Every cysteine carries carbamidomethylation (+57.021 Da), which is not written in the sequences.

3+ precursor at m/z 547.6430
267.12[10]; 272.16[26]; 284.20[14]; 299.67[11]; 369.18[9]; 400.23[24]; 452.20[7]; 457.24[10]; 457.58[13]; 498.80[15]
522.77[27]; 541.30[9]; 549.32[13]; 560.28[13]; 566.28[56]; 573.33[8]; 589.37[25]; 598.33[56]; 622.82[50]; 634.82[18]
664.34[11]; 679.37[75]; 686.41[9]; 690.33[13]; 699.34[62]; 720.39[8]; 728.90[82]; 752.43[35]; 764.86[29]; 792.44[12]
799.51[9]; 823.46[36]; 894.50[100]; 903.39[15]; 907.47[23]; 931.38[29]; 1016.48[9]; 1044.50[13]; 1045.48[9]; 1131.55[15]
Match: ALVLISHDKDFLNR
Certainty: 99%
Elemental formula: C74H121N21O21 | Calculated mass: 1639.9046 Da | Precursor error: +1.6 ppm | Matched intensity: 38% | Cleavages seen: 9 of 13 | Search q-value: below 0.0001 | Precursor neutral mass: 1639.907 Da
Peak assignments: {"y4": 549.32, "y5": 664.34, "y6": 792.44, "y7": 907.47, "y8(2+)": 522.77, "y9": 1131.55, "y9(2+)": 566.28, "y10(2+)": 622.82, "y11(2+)": 679.37, "y12(2+)": 728.90, "b3": 284.20, "y12-NH3(2+)": 720.39}

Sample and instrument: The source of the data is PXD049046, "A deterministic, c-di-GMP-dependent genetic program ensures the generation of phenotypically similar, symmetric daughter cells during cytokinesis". The sample under study is from Myxococcus xanthus. The sample was digested using trypsin. For these measurements the instrument was Orbitrap Exploris 480 and fragmentation was done by HCD.